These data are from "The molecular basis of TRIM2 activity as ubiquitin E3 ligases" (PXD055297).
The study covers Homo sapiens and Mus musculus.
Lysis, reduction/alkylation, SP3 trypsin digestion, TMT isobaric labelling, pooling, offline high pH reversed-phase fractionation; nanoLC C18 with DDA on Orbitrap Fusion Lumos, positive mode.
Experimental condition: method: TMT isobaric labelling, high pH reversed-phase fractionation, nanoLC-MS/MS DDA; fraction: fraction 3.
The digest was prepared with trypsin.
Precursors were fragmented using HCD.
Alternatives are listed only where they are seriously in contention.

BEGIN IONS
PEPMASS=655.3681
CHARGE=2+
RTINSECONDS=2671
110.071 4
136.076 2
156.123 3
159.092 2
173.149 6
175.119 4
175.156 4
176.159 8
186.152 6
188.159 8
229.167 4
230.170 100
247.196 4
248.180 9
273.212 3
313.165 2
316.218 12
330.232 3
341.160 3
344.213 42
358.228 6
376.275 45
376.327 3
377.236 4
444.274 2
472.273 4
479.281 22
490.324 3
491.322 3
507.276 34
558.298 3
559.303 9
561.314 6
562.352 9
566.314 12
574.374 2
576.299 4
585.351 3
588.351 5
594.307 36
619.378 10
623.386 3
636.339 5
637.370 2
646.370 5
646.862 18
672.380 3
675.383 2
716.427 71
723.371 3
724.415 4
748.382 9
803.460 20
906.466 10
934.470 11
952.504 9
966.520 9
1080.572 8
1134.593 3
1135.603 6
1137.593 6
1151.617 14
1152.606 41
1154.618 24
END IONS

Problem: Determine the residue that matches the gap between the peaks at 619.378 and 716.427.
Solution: Between the peaks lies a gap of 97.049, matching proline (P), for which the residue mass is 97.053.

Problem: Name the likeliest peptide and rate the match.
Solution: {"(tmt)-NYSPGWK(tmt)": "confident"}

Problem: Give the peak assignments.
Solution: 136.076 is Y immonium, 159.092 is W immonium, 230.170 is tag ion, 316.218 is a1+, 341.160 is internal PGW, 344.213 is b1+, 376.275 is y1+, 479.281 is a2+, 507.276 is b2+, 562.352 is y2+, 566.314 is a3+, 576.299 is b3-H2O+, 594.307 is b3+, 619.378 is y3+, 716.427 is y4+, 748.382 is b5+, 803.460 is y5+, 966.520 is y6+